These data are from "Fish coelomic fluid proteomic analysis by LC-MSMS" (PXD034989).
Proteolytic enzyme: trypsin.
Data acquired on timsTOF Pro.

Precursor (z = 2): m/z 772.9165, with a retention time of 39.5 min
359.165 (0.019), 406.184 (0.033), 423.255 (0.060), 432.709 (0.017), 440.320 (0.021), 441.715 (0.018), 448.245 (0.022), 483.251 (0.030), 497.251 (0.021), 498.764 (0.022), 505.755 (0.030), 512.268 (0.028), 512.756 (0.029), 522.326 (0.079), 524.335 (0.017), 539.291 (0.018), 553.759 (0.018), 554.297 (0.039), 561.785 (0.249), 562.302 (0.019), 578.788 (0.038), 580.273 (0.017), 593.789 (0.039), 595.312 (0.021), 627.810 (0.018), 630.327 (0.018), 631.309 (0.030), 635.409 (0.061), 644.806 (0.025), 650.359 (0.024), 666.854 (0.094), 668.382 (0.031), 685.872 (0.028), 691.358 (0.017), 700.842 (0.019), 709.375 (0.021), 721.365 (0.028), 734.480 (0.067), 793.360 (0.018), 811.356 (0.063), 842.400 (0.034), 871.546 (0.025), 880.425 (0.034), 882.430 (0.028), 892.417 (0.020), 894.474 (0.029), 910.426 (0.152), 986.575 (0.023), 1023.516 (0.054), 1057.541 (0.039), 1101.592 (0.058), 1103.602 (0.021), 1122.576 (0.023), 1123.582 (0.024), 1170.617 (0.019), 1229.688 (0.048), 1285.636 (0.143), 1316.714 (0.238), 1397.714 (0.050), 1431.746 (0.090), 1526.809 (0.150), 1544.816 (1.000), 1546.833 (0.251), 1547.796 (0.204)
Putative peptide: LDSKDDHVIVYLK
Match confidence: confident, 99%
Alternative assignments: none
Formula: C70H113N17O22
Monoisotopic mass: 1543.8246 Da
Mass error: -4.0 ppm
Matched intensity: 39%
Cleavages seen: 11 of 12
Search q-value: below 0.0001
Precursor neutral mass: 1543.818 Da
Order taken from the database: L12-K13
Identified fragments: y3 423.255 | y4 522.326 | y5 635.409 | y6 734.480 | y7 871.546 | y8 986.575 | y9 1101.592 | y10 1229.688 | y11 1316.714 | y12 1431.746 | b7 811.356 | b7^2 406.184 | b8 910.426 | b9 1023.516 | b9^2 512.268 | b10 1122.576 | b10^2 561.785 | b11 1285.636 | y11-NH3^2 650.359 | b7-H2O 793.360 | b8-H2O 892.417 | b12-NH3^2 691.358 | a8 882.430 | b10 13C 1123.582